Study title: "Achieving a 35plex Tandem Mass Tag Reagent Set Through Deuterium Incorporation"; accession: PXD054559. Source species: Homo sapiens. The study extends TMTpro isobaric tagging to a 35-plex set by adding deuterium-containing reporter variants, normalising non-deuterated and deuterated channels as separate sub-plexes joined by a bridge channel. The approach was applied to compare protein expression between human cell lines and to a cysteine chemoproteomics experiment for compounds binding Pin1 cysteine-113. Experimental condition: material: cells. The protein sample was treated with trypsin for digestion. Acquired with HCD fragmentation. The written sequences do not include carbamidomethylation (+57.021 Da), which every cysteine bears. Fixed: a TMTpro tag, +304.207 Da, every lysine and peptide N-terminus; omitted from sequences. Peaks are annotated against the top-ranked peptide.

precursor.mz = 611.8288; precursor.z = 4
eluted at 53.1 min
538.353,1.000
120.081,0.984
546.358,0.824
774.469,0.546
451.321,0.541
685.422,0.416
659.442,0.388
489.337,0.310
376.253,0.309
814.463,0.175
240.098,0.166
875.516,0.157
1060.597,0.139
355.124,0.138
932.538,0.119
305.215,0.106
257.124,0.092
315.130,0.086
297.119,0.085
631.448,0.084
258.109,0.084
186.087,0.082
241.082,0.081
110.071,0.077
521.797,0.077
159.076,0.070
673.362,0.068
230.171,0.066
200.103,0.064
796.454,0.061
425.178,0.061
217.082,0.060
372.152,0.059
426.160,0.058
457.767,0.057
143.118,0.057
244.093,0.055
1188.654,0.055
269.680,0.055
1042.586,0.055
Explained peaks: 451.321 is y(1) +K, 538.353 is y(2) +S, 269.680 is y(2)++, 685.422 is y(3) +F, 814.463 is y(4) +E, 376.253 is b(1) +A, 489.337 is b(2) +L, 546.358 is b(3) +G, 659.442 is b(4) +L, 774.469 is b(5) +D, 875.516 is b(6) +T, 932.538 is b(7) +G, 1060.597 is b(8) +Q, 1188.654 is b(9) +Q, 796.454 is y(4)-H2O, 1042.586 is b(8)-H2O, 631.448 is a(4), 159.076 is internal TG, 186.087 is internal GQ, 200.103 is internal AQ, 217.082 is internal DT, 240.098 is internal QE-H2O, 244.093 is internal QD, 257.124 is internal QQ, 258.109 is internal QE, 315.130 is internal QDA, 372.152 is internal QQD, 120.081 is imm. F, 305.215 is whole tag
Sequence: ALGLDTGQQQDAQEFSK
Confidence: 99%
Lower-ranked matches: none found
PTMs: only the fixed ones
Monoisotopic mass: 2443.2840 Da
Intensity explained: 90%
Cleavages seen: 13 of 16
Source protein: Ubiquitin carboxyl-terminal hydrolase 48 (USP48, Q86UV5)
Order not fixed by the main ion series: Q10-Q13